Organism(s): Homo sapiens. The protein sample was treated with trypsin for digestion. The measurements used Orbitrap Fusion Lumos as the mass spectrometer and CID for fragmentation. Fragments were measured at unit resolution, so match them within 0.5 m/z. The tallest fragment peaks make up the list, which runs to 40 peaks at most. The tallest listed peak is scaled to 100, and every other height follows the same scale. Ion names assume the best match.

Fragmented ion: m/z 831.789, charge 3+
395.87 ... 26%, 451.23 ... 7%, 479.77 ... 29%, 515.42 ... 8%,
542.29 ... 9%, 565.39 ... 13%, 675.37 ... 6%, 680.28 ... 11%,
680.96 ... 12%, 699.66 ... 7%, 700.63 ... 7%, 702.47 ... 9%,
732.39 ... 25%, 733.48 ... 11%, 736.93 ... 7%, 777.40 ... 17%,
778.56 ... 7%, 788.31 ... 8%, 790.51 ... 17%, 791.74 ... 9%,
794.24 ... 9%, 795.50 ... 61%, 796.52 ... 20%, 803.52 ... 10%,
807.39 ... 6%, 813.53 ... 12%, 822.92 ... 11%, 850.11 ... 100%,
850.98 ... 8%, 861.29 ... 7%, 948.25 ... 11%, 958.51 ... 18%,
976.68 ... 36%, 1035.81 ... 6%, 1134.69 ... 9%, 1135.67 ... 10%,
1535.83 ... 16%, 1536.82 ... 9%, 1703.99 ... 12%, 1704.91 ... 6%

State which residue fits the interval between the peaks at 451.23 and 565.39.
The difference is 114.16, which corresponds to asparagine (N), residue mass 114.04.

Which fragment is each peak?
451.23 (y1 +K(tmtpro)); 565.39 (y2 +N); 790.51 (y4 +PQ); 395.87 (y4++); 958.51 (y6 +PA); 479.77 (y6++); 515.42 (y7++ +A); 680.28 (y11++); 736.93 (y12++ +I); 850.11 (y14++ +PE); 948.25 (y16++ +PV); 976.68 (y17++ +G); 542.29 (b5); 795.50 (b8 +GPV); 1134.69 (b11 +PEI); 1535.83 (b16); 1703.99 (b18 +PA); 675.37 (y3-H2O); 777.40 (b8-H2O); 778.56 (b8-H2O 13C); 796.52 (b8 13C); 1536.82 (b16 13C); 1704.91 (b18 13C)

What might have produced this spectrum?
LDVTLGPVPEIGGSEAPAPQNK(tmtpro) (99%)

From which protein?
Probable rRNA-processing protein EBP2 (EBNA1BP2, Q99848), residues 70 to 91.

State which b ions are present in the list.
b5, b8, b11, b16 and b18.

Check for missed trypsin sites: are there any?
Zero.